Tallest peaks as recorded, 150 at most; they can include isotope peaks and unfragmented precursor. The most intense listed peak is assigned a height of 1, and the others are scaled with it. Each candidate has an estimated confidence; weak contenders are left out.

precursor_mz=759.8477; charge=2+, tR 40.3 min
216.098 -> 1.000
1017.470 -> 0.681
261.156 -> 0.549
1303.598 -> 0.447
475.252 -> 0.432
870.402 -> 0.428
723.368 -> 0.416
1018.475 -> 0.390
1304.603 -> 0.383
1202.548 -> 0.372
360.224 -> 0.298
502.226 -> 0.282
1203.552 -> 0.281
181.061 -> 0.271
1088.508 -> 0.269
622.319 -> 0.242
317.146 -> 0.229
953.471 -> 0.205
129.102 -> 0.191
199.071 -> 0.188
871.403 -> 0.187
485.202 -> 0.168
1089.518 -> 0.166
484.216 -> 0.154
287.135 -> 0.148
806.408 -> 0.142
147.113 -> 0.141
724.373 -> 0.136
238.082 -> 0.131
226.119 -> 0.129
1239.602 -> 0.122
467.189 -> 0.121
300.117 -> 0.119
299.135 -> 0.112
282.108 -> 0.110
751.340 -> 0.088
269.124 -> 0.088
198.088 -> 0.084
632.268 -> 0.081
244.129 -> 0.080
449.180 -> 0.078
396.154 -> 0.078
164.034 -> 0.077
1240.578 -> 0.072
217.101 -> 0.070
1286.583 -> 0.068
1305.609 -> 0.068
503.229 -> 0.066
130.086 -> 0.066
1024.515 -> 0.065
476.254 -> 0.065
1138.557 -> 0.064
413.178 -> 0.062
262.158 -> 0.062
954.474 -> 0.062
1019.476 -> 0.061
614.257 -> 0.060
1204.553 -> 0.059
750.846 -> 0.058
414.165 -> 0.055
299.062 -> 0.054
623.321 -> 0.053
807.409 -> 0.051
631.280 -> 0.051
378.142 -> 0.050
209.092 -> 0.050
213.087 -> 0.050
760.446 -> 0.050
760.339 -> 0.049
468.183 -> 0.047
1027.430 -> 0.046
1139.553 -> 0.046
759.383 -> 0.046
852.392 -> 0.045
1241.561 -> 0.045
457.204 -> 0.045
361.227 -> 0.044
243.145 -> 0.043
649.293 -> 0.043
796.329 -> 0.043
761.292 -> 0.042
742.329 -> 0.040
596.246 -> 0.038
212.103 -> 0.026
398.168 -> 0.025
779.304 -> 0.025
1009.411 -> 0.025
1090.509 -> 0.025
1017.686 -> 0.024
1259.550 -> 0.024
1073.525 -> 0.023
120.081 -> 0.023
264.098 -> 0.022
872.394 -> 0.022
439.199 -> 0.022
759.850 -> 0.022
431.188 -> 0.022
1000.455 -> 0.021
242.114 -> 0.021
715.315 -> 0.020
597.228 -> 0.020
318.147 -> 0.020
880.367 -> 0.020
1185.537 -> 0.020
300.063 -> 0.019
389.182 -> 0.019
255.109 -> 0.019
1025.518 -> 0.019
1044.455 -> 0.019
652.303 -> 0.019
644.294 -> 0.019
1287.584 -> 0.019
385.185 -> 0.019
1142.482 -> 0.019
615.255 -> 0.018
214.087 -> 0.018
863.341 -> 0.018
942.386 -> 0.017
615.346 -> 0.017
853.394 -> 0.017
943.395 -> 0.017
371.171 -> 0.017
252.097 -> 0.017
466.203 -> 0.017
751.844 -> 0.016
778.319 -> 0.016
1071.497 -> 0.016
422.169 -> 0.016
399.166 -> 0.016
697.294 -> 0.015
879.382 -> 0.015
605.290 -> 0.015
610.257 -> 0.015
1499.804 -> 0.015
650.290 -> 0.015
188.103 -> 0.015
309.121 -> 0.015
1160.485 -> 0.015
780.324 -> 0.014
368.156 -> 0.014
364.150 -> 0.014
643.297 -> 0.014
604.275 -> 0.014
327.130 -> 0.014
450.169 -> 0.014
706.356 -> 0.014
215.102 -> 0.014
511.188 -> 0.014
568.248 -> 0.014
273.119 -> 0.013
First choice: SQTNAFM[+15.9949]TFDVNK
Confidence in the match: 0.99
Other possibilities: none
Precursor error: -0.8 ppm | Matched intensity: 81% | Cleavages seen: 11 of 12 | Protein match: Solute carrier family 15 member 1 (SLC15A1, P46059) | Taxon: Homo sapiens | Observed mass: 1517.681 Da | Residues the ladder does not order: S1-Q2
What each peak is: y1+ +K 147.11, y2+ +N 261.16, y3+ +V 360.22, y4+ +D 475.25, y5+ +F 622.32, y6+ +T 723.37, y7+ +M[+15.9949] 870.40, y8+ +F 1017.47, y9+ +A 1088.51, y10+ +N 1202.55, y11+ +T 1303.60, y11++ 652.30, b2+ +SQ 216.10, b3+ +T 317.15, b4+ +N 431.19, b5+ +A 502.23, b6+ +F 649.29, b7+ +M[+15.9949] 796.33, b9+ +TF 1044.46, y1-H2O+ 129.10, y1-NH3+ 130.09, y2-H2O+ 243.15, y2-NH3+ 244.13, y5-NH3+ 605.29, y7-CH4SO+ 806.41, y7-H2O+ 852.39, y8-CH4SO+ 953.47, y9-CH4SO+ 1024.52, y10-CH4SO+ 1138.56, y11-CH4SO+ 1239.60, y11-NH3+ 1286.58, y11-H2O++ 643.30, b2-H2O+ 198.09, b2-NH3+ 199.07, b3-H2O+ 299.14, b3-NH3+ 300.12, b4-H2O+ 413.18, b4-NH3+ 414.17, b5-H2O+ 484.22, b5-NH3+ 485.20, b6-H2O+ 631.28, b6-NH3+ 632.27, b7-H2O+ 778.32, b7-NH3+ 779.30, a2+ 188.10, precursor-H2O++ 750.85, precursor-NH3++ 751.34, precursor++ 759.85, int(DV) 215.10, int(TNA-H2O) 269.12, int(TNA) 287.14, int(TFD) 364.15, int(M[+15.9949]TFD) 511.19, imm. F 120.08, b2+ isotope 217.10, y2+ isotope 262.16, b3+ isotope 318.15, y3+ isotope 361.23, y4+ isotope 476.25, b5+ isotope 503.23, y5+ isotope 623.32, b6+ isotope 650.29, y6+ isotope 724.37, precursor-NH3++ isotope 751.84, y7-CH4SO+ isotope 807.41, y7-H2O+ isotope 853.39, y7+ isotope 871.40, y8-CH4SO+ isotope 954.47, y8+ isotope 1018.48, y8+ 2nd isotope 1019.48, y9-CH4SO+ isotope 1025.52, y9+ isotope 1089.52, y10-CH4SO+ isotope 1139.55, y10+ isotope 1203.55, y10+ 2nd isotope 1204.55, y11-NH3+ isotope 1287.58, y11+ isotope 1304.60, y11+ 2nd isotope 1305.61

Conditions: In terms of species, the sample is from Homo sapiens. Peptides were fragmented with HCD.